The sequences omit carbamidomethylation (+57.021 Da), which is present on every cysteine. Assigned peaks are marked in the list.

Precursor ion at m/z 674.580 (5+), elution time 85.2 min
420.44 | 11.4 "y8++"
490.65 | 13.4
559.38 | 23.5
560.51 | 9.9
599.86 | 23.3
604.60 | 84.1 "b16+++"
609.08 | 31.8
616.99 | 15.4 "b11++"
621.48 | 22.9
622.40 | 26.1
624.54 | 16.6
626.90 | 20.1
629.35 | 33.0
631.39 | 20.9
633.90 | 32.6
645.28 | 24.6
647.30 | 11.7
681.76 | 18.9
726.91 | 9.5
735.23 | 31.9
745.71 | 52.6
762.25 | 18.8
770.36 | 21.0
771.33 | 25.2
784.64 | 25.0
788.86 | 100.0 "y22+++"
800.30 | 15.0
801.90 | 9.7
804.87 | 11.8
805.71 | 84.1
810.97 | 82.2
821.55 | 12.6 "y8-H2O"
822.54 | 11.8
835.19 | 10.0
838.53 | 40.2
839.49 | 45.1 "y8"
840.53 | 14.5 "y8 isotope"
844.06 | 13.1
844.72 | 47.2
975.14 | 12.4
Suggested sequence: TKNPVDHTLIIEPPVRLHGDPTVPKPNIASL
Probability: 60%
Runners-up: none found
Observed mass: 3367.864 Da

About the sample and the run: Source organism: Schizosaccharomyces pombe OY26. The sample: strain: oy26; material: whole cell lysate; extract: in-gel digest with AspN. Digested with Asp-N. Acquired on LTQ Orbitrap Elite with CID. Fragment tolerance: 0.5 m/z.